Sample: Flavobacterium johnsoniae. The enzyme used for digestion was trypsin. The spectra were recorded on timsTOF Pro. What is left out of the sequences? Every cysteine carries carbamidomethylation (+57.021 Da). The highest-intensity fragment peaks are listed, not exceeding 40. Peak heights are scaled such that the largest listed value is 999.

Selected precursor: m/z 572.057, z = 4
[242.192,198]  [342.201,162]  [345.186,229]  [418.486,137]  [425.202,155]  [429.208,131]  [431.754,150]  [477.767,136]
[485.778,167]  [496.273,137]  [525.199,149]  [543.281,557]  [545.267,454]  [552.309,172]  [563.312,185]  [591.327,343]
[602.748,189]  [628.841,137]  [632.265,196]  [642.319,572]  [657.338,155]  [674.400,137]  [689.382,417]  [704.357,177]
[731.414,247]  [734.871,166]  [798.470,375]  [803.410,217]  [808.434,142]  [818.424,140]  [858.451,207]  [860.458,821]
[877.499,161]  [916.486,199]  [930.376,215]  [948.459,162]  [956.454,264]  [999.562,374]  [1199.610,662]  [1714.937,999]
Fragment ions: b2 = 242.192, y9²⁺ = 485.778, y10²⁺ = 543.281, y5 = 545.267, y6 = 642.319, b6 = 674.400, b7 = 731.414, b8 = 860.458, y11 = 1199.610
Suggested sequence: KIVGFEGEILNDISKPDGTPR [strong, 90%]
Chemical formula: C101H165N27O33
Theoretical neutral mass: 2284.2063 Da
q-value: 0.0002
Observed mass: 2284.199 Da
Order not shown by the fragments: K1-I2, V3-E6, I13-K15, D17-R21